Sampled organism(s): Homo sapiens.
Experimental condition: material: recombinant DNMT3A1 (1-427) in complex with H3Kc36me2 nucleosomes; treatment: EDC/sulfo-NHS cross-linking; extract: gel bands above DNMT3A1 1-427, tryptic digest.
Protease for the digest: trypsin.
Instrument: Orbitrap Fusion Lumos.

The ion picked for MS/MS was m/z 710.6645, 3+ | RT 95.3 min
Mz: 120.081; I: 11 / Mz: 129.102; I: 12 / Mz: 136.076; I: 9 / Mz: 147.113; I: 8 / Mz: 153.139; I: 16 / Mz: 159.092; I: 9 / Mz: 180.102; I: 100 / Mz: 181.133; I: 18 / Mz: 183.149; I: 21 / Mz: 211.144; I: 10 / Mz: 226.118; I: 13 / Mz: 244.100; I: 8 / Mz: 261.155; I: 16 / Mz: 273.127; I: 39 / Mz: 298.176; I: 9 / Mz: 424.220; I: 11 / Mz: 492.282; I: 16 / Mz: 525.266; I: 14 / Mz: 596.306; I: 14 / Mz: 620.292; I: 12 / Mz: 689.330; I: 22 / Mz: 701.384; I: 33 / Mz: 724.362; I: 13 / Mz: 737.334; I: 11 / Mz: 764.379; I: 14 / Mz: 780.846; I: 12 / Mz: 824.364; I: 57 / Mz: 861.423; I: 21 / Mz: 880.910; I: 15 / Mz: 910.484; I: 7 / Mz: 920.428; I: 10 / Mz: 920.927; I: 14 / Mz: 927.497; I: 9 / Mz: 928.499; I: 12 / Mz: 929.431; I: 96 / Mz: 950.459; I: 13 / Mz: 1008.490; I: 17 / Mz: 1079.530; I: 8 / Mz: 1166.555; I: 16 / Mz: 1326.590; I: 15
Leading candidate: [+27.9949]-LMPLSSFC[+57.0215]SAFHQATYNK
Assignment confidence: moderate, 80%
Runners-up: none in contention
What each peak is:
Mz: 120.081; I: 11; ann: imm(F) / Mz: 129.102; I: 12; ann: y1-H2O / Mz: 136.076; I: 9; ann: imm(Y) / Mz: 147.113; I: 8; ann: y1 / Mz: 153.139; I: 16; ann: n/a / Mz: 159.092; I: 9; ann: n/a / Mz: 180.102; I: 100; ann: n/a / Mz: 181.133; I: 18; ann: n/a / Mz: 183.149; I: 21; ann: PL-CO internal / Mz: 211.144; I: 10; ann: PL internal / Mz: 226.118; I: 13; ann: n/a / Mz: 244.100; I: 8; ann: n/a / Mz: 261.155; I: 16; ann: y2 / Mz: 273.127; I: 39; ann: b2 / Mz: 298.176; I: 9; ann: PLS internal / Mz: 424.220; I: 11; ann: y3 / Mz: 492.282; I: 16; ann: n/a / Mz: 525.266; I: 14; ann: y4 / Mz: 596.306; I: 14; ann: y5 / Mz: 620.292; I: 12; ann: n/a / Mz: 689.330; I: 22; ann: n/a / Mz: 701.384; I: 33; ann: n/a / Mz: 724.362; I: 13; ann: y6 / Mz: 737.334; I: 11; ann: y12 2+ / Mz: 764.379; I: 14; ann: n/a / Mz: 780.846; I: 12; ann: y13 2+ / Mz: 824.364; I: 57; ann: y14 2+ / Mz: 861.423; I: 21; ann: y7 / Mz: 880.910; I: 15; ann: y15 2+ / Mz: 910.484; I: 7; ann: n/a / Mz: 920.428; I: 10; ann: y16-H2O 2+ / Mz: 920.927; I: 14; ann: y16-NH3 2+ / Mz: 927.497; I: 9; ann: n/a / Mz: 928.499; I: 12; ann: n/a / Mz: 929.431; I: 96; ann: y16 2+ / Mz: 950.459; I: 13; ann: n/a / Mz: 1008.490; I: 17; ann: y8 / Mz: 1079.530; I: 8; ann: y9 / Mz: 1166.555; I: 16; ann: y10 / Mz: 1326.590; I: 15; ann: y11